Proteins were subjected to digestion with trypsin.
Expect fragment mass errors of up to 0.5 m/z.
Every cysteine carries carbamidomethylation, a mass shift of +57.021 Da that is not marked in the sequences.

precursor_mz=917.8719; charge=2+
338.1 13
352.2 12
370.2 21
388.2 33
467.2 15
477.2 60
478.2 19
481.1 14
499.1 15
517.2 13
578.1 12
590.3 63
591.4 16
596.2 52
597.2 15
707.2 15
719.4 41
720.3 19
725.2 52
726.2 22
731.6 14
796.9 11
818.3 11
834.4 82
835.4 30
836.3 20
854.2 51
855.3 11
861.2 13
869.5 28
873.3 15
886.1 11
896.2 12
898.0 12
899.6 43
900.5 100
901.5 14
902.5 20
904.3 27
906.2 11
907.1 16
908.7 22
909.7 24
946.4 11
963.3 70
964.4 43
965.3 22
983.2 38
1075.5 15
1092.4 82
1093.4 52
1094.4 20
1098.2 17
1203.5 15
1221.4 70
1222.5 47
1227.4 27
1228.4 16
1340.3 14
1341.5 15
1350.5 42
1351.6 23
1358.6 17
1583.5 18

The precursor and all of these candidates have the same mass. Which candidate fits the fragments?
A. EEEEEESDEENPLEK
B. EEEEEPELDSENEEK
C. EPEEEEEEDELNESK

It's C: EPEEEEEEDELNESK.

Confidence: 0.99
Peak identities:
477.2,y4
590.3,y5
719.4,y6
834.4,y7
963.3,y8
1092.4,y9
1221.4,y10
1350.5,y11
1358.6,b11
1203.5,y10-H2O
338.1,b3-H2O
467.2,b4-H2O
596.2,b5-H2O
725.2,b6-H2O
1227.4,b10-H2O
1583.5,b13-H2O
908.7,precursor-H2O++
478.2,y4 iso1
591.4,y5 iso1
597.2,b5-H2O iso1
720.3,y6 iso1
726.2,b6-H2O iso1
835.4,y7 iso1
964.4,y8 iso1
1093.4,y9 iso1
1222.5,y10 iso1
1228.4,b10-H2O iso1
1351.6,y11 iso1